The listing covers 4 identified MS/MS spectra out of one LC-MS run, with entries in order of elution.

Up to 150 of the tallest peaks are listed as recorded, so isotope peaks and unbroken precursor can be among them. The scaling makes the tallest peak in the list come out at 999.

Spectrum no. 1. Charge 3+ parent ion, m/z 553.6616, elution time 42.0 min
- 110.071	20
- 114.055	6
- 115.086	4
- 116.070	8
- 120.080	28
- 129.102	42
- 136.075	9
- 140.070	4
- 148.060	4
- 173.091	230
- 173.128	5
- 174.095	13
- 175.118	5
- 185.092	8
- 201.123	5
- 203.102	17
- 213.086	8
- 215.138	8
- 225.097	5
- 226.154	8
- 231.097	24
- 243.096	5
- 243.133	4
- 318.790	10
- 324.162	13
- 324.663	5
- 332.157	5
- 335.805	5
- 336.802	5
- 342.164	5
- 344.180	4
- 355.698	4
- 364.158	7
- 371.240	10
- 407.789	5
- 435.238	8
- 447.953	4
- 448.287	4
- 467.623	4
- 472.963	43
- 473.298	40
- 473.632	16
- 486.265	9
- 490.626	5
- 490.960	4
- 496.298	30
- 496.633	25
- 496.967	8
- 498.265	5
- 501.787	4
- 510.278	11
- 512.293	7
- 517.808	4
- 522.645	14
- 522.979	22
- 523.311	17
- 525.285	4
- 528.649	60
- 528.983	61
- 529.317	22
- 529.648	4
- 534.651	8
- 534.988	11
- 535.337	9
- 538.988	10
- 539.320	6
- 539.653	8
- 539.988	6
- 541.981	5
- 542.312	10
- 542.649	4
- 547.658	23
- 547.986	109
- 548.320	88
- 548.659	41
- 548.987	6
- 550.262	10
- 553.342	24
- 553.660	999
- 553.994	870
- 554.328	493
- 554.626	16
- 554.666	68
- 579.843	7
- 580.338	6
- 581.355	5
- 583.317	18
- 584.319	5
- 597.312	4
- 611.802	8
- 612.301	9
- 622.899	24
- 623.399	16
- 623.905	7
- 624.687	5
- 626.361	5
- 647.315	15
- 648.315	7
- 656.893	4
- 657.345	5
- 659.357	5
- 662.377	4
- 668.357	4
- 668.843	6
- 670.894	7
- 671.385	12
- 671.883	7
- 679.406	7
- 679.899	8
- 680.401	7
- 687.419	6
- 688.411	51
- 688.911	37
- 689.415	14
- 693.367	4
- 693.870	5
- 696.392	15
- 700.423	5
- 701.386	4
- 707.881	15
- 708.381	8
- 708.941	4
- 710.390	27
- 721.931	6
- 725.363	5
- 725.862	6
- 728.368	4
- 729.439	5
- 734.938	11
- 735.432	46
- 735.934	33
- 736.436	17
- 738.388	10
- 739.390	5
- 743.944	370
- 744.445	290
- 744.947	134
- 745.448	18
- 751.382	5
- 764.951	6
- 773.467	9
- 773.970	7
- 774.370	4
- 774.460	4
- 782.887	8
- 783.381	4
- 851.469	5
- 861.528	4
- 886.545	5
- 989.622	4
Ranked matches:
#1 [Acetyl]-AEVRKFTKRLSKPG (prob. 99%)
Calculated mass: 1657.9628 Da | Intensity explained: 78% | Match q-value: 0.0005 | Organism: Homo sapiens | Neutral mass: 1657.963 Da
Labelled peaks:
| m/z | ion |
|---|---|
| 173.091 | y(2) |
| 886.545 | y(8) |
| 581.355 | y(10)++ |
| 708.941 | y(12)++ |
| 472.963 | y(12)+++ |
| 773.467 | y(13)++ |
| 114.055 | b(1) |
| 243.096 | b(2) |
| 342.164 | b(3) |
| 498.265 | b(4) |
| 626.361 | b(5) |
| 501.787 | b(8)++ |
| 579.843 | b(9)++ |
| 679.899 | b(11)++ |
| 743.944 | b(12)++ |
| 700.423 | y(12)-NH3++ |
| 764.951 | y(13)-NH3++ |
| 670.894 | b(11)-H2O++ |
| 671.385 | b(11)-NH3++ |
| 734.938 | b(12)-H2O++ |
| 735.432 | b(12)-NH3++ |
| 547.658 | parent-H2O+++ |
| 547.986 | parent-NH3+++ |
| 553.660 | parent+++ |
| 173.128 | internal LS-CO |
| 201.123 | internal LS |
| 226.154 | internal KP |
| 120.080 | immonium F |
| 174.095 | y(2) M+1 |
| 473.298 | y(12)+++ M+1 |
| 473.632 | y(12)+++ M+2 |
| 548.320 | parent-NH3+++ M+1 |
| 548.659 | parent-NH3+++ M+2 |
| 553.994 | parent+++ M+1 |
| 554.328 | parent+++ M+2 |
| 554.666 | parent+++ M+3 |
| 671.883 | b(11)-NH3++ M+1 |
| 680.401 | b(11)++ M+1 |
| 735.934 | b(12)-NH3++ M+1 |
| 736.436 | b(12)-NH3++ M+2 |
| 744.445 | b(12)++ M+1 |
| 744.947 | b(12)++ M+2 |
| 745.448 | b(12)++ M+3 |
| 773.970 | y(13)++ M+1 |

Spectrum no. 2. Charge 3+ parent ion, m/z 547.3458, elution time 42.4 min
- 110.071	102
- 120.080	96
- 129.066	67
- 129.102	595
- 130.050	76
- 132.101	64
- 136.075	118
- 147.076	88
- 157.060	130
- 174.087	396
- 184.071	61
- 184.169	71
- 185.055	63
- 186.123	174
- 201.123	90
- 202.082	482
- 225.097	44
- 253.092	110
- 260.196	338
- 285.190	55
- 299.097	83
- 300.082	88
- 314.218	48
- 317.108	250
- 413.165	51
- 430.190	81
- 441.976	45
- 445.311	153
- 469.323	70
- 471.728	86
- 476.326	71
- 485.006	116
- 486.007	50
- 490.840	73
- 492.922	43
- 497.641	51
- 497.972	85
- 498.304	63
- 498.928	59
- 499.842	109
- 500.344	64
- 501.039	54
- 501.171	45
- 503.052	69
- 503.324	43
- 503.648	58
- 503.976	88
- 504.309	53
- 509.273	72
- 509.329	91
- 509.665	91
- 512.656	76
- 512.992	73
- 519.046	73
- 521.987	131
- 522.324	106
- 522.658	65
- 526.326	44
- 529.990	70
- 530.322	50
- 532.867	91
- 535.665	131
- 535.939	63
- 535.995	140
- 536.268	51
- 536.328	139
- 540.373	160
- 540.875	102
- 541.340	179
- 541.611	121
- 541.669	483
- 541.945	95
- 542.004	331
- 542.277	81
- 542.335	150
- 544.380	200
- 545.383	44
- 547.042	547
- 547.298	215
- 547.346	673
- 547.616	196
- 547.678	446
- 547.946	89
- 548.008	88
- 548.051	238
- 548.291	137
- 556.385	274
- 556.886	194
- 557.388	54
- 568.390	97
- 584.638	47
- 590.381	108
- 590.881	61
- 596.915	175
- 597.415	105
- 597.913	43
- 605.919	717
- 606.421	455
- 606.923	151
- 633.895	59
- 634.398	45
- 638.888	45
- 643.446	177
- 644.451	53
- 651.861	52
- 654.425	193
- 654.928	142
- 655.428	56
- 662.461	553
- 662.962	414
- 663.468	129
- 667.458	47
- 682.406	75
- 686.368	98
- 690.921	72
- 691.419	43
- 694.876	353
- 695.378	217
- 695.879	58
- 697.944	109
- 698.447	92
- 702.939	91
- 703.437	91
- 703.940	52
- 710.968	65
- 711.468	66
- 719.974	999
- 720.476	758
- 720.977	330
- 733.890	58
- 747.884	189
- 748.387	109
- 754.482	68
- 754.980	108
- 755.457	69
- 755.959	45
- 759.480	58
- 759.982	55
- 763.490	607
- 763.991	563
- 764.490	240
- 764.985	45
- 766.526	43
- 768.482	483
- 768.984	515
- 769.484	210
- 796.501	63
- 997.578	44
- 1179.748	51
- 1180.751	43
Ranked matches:
#1 NSDIVIRAKVVGKKL (prob. 99%)
Calculated mass: 1639.0145 Da | Intensity explained: 55% | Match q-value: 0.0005 | Organism: Homo sapiens | Neutral mass: 1639.016 Da
Labelled peaks:
| m/z | ion |
|---|---|
| 132.101 | y(1) |
| 260.196 | y(2) |
| 445.311 | y(4) |
| 544.380 | y(5) |
| 643.446 | y(6) |
| 499.842 | y(9)++ |
| 556.385 | y(10)++ |
| 605.919 | y(11)++ |
| 662.461 | y(12)++ |
| 441.976 | y(12)+++ |
| 719.974 | y(13)++ |
| 763.490 | y(14)++ |
| 509.329 | y(14)+++ |
| 202.082 | b(2) |
| 317.108 | b(3) |
| 430.190 | b(4) |
| 997.578 | b(9) |
| 690.921 | b(13)++ |
| 710.968 | y(13)-H2O++ |
| 711.468 | y(13)-NH3++ |
| 754.482 | y(14)-H2O++ |
| 754.980 | y(14)-NH3++ |
| 184.071 | b(2)-H2O |
| 185.055 | b(2)-NH3 |
| 299.097 | b(3)-H2O |
| 300.082 | b(3)-NH3 |
| 413.165 | b(4)-NH3 |
| 682.406 | b(13)-NH3++ |
| 174.087 | a(2) |
| 541.340 | parent-H2O+++ |
| 541.669 | parent-NH3+++ |
| 547.346 | parent+++ |
| 186.123 | internal GK |
| 285.190 | internal VGK |
| 314.218 | internal GKK |
| 469.323 | internal IRAK |
| 500.344 | y(9)++ M+1 |
| 509.665 | y(14)+++ M+1 |
| 542.004 | parent-NH3+++ M+1 |
| 542.335 | parent-NH3+++ M+2 |
| 545.383 | y(5) M+1 |
| 547.678 | parent+++ M+1 |
| 548.008 | parent+++ M+2 |
| 556.886 | y(10)++ M+1 |
| 557.388 | y(10)++ M+2 |
| 606.421 | y(11)++ M+1 |
| 606.923 | y(11)++ M+2 |
| 644.451 | y(6) M+1 |
| 662.962 | y(12)++ M+1 |
| 663.468 | y(12)++ M+2 |
| 691.419 | b(13)++ M+1 |
| 720.476 | y(13)++ M+1 |
| 720.977 | y(13)++ M+2 |
| 763.991 | y(14)++ M+1 |
| 764.490 | y(14)++ M+2 |

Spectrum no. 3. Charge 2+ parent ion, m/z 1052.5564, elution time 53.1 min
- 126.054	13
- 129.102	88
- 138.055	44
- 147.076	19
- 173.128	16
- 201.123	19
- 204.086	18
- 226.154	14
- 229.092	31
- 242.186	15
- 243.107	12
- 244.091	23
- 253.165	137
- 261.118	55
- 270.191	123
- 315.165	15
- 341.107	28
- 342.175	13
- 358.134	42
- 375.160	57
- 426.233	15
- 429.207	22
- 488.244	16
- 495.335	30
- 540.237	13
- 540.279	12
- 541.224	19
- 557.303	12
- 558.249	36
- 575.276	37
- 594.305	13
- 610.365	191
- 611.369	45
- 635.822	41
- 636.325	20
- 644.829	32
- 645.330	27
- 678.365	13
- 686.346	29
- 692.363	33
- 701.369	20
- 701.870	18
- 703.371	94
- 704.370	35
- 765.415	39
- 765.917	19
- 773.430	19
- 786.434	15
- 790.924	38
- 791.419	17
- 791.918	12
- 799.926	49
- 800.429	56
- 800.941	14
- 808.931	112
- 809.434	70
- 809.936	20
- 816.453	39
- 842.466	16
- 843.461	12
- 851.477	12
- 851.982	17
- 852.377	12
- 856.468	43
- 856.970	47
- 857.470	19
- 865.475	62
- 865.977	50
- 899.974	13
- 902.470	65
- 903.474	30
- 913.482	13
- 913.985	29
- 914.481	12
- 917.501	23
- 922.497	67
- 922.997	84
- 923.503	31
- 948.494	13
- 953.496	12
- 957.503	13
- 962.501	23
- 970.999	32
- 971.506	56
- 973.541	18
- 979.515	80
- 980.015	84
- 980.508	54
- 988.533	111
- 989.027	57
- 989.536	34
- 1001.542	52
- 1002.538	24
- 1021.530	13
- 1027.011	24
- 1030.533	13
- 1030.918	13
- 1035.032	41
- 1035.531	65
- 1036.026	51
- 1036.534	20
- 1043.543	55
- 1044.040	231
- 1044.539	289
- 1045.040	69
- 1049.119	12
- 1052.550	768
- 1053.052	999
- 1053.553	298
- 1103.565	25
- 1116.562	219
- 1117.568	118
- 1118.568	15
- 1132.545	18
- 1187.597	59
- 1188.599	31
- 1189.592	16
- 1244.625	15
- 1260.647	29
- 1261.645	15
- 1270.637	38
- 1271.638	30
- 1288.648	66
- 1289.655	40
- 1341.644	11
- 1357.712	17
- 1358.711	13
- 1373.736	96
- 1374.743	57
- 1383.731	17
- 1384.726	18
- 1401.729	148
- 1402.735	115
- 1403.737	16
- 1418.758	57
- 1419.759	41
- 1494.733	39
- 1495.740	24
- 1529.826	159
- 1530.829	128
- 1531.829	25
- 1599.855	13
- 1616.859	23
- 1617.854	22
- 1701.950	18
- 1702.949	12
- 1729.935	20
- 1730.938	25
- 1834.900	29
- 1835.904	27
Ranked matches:
#1 LRPKDYEVDATLKSLNNQ (prob. 99%)
Calculated mass: 2103.0960 Da | Intensity explained: 88% | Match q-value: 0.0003 | Organism: Homo sapiens | Neutral mass: 2103.098 Da
Labelled peaks:
| m/z | ion |
|---|---|
| 147.076 | y(1) |
| 261.118 | y(2) |
| 375.160 | y(3) |
| 488.244 | y(4) |
| 575.276 | y(5) |
| 703.371 | y(6) |
| 816.453 | y(7) |
| 917.501 | y(8) |
| 988.533 | y(9) |
| 1103.565 | y(10) |
| 1494.733 | y(13) |
| 1834.900 | y(16) |
| 270.191 | b(2) |
| 495.335 | b(4) |
| 610.365 | b(5) |
| 773.430 | b(6) |
| 902.470 | b(7) |
| 1001.542 | b(8) |
| 1116.562 | b(9) |
| 1187.597 | b(10) |
| 594.305 | b(10)++ |
| 1288.648 | b(11) |
| 644.829 | b(11)++ |
| 1401.729 | b(12) |
| 701.369 | b(12)++ |
| 1529.826 | b(13) |
| 765.415 | b(13)++ |
| 1616.859 | b(14) |
| 808.931 | b(14)++ |
| 1729.935 | b(15) |
| 865.475 | b(15)++ |
| 922.497 | b(16)++ |
| 979.515 | b(17)++ |
| 243.107 | y(2)-H2O |
| 244.091 | y(2)-NH3 |
| 358.134 | y(3)-NH3 |
| 558.249 | y(5)-NH3 |
| 686.346 | y(6)-NH3 |
| 971.506 | y(9)-NH3 |
| 253.165 | b(2)-NH3 |
| 1270.637 | b(11)-H2O |
| 635.822 | b(11)-H2O++ |
| 1383.731 | b(12)-H2O |
| 692.363 | b(12)-H2O++ |
| 799.926 | b(14)-H2O++ |
| 856.468 | b(15)-H2O++ |
| 913.482 | b(16)-H2O++ |
| 913.985 | b(16)-NH3++ |
| 970.999 | b(17)-NH3++ |
| 973.541 | a(8) |
| 1260.647 | a(11) |
| 1373.736 | a(12) |
| 1701.950 | a(15) |
| 1043.543 | parent-H2O++ |
| 1044.040 | parent-NH3++ |
| 1052.550 | parent++ |
| 173.128 | internal SL-CO |
| 201.123 | internal SL |
| 226.154 | internal PK |
| 229.092 | internal NN |
| 242.186 | internal LK |
| 315.165 | internal SLN |
| 342.175 | internal LNN |
| 429.207 | internal SLNN |
| 611.369 | b(5) M+1 |
| 636.325 | b(11)-H2O++ M+1 |
| 645.330 | b(11)++ M+1 |
| 701.870 | b(12)++ M+1 |
| 704.370 | y(6) M+1 |
| 765.917 | b(13)++ M+1 |
| 800.429 | b(14)-H2O++ M+1 |
| 809.434 | b(14)++ M+1 |
| 809.936 | b(14)++ M+2 |
| 856.970 | b(15)-H2O++ M+1 |
| 857.470 | b(15)-H2O++ M+2 |
| 865.977 | b(15)++ M+1 |
| 903.474 | b(7) M+1 |
| 914.481 | b(16)-NH3++ M+1 |
| 922.997 | b(16)++ M+1 |
| 923.503 | b(16)++ M+2 |
| 980.015 | b(17)++ M+1 |
| 980.508 | b(17)++ M+2 |
| 989.536 | y(9) M+1 |
| 1002.538 | b(8) M+1 |
| 1044.539 | parent-NH3++ M+1 |
| 1045.040 | parent-NH3++ M+2 |
| 1053.052 | parent++ M+1 |
| 1053.553 | parent++ M+2 |
| 1117.568 | b(9) M+1 |
| 1118.568 | b(9) M+2 |
| 1188.599 | b(10) M+1 |
| 1189.592 | b(10) M+2 |
| 1261.645 | a(11) M+1 |
| 1271.638 | b(11)-H2O M+1 |
| 1289.655 | b(11) M+1 |
| 1374.743 | a(12) M+1 |
| 1384.726 | b(12)-H2O M+1 |
| 1402.735 | b(12) M+1 |
| 1403.737 | b(12) M+2 |
| 1495.740 | y(13) M+1 |
| 1530.829 | b(13) M+1 |
| 1531.829 | b(13) M+2 |
| 1617.854 | b(14) M+1 |
| 1702.949 | a(15) M+1 |
| 1730.938 | b(15) M+1 |
| 1835.904 | y(16) M+1 |

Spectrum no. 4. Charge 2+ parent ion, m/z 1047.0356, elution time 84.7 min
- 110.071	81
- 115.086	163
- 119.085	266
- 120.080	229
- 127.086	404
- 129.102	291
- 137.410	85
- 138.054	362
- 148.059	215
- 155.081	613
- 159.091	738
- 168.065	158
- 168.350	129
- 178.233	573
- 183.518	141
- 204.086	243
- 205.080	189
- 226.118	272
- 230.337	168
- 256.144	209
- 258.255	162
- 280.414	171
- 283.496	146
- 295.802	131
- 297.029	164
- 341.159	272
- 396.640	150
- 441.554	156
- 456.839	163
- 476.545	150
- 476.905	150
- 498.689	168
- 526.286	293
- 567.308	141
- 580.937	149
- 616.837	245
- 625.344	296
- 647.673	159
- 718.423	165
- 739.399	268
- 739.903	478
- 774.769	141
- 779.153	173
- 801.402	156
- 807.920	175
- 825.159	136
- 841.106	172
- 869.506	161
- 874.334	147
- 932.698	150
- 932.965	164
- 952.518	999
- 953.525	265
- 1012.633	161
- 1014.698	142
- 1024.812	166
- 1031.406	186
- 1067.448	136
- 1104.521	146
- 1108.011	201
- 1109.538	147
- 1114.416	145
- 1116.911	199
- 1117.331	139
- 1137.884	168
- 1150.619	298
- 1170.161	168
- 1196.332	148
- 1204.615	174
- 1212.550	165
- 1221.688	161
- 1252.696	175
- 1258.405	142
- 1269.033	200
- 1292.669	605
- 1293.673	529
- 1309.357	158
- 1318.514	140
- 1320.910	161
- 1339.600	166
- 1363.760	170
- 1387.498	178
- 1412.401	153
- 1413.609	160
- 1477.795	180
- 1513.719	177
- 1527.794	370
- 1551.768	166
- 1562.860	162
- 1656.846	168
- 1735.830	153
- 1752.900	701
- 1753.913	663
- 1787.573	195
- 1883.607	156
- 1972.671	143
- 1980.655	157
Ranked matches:
#1 GPWPQGATLRLDPTVLDAGE (prob. 90%)
Calculated mass: 2092.0589 Da | Intensity explained: 25% | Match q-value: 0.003 | Organism: Homo sapiens | Neutral mass: 2092.057 Da
Labelled peaks:
| m/z | ion |
|---|---|
| 148.059 | y(1) |
| 205.080 | y(2) |
| 1527.794 | y(15) |
| 1752.900 | y(17) |
| 155.081 | b(2) |
| 341.159 | b(3) |
| 1292.669 | b(12) |
| 127.086 | a(2) |
| 526.286 | internal PTVLD |
| 159.091 | immonium W |
| 1293.673 | b(12) M+1 |
| 1753.913 | y(17) M+1 |

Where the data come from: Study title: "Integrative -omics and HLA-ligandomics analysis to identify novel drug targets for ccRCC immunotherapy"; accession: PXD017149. Biological source: Homo sapiens. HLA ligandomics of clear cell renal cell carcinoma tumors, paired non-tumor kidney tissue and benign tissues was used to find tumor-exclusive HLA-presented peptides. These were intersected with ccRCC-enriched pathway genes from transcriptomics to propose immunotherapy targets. Sample conditions: material: tumor tissue; clinical group: clear cell renal cell carcinoma; extract: HLA class II peptides (Tü39 and L243 immunoprecipitation). The peptides were measured without protease digestion. Which instrument and fragmentation? LTQ Orbitrap and HCD.